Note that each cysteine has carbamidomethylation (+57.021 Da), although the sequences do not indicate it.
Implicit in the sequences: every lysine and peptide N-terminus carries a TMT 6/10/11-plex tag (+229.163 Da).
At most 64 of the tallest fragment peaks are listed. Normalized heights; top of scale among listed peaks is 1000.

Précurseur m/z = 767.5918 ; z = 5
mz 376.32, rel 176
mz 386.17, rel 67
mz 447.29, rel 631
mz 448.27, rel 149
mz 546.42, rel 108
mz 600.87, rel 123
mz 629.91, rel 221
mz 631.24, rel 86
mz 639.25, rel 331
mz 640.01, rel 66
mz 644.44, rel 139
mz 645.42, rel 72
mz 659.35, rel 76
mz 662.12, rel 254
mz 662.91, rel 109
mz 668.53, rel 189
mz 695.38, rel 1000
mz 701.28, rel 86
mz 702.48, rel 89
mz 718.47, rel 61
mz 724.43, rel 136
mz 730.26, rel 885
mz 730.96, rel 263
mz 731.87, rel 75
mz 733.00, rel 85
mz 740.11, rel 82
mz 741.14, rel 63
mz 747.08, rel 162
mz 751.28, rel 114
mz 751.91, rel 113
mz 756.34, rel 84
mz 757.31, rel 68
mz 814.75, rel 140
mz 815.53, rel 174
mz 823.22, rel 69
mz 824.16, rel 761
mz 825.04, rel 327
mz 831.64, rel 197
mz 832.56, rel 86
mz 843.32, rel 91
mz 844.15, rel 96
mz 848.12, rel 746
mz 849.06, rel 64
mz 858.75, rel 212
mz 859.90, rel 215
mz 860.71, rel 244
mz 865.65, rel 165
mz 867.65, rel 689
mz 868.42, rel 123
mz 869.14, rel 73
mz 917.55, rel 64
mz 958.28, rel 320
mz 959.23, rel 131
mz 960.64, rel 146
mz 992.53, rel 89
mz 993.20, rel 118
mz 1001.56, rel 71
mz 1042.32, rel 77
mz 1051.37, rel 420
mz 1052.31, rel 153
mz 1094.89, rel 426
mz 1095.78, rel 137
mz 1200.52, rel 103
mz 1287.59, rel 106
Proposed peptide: KYDFYINVCGPVSVSPCQPDSGACQVAK
How sure: almost certain
Elemental formula: C160[13C]12H268N39[15N]3O50S3
Organism: Homo sapiens
Observed mass: 3832.923 Da
Stretches of unproven order: K1-D3, F4-C9, P11-V12, S13-V14, P16-C17, P19-Q25
Interpreted peaks: y1 = 376.32, y2 = 447.29, y2 isotope = 448.27, y3 = 546.42, y11^2+ = 695.38, y13^2+ = 824.16, b9^2+ = 831.64, b10^2+ = 859.90, b3 = 865.65, y14^2+ = 867.65, b12^2+ = 958.28, y16^2+ = 960.64, b14-H2O^2+ = 1042.32, b14^2+ = 1051.37, b15^2+ = 1094.89, b18^2+ = 1287.59

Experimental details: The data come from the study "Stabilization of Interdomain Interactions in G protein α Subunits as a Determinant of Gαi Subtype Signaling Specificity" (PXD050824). The sample material stems from Homo sapiens. Digestion enzyme: trypsin. Fragmentation by CID; spectra measured on Orbitrap Fusion. Expect fragment mass errors of up to 0.5 m/z.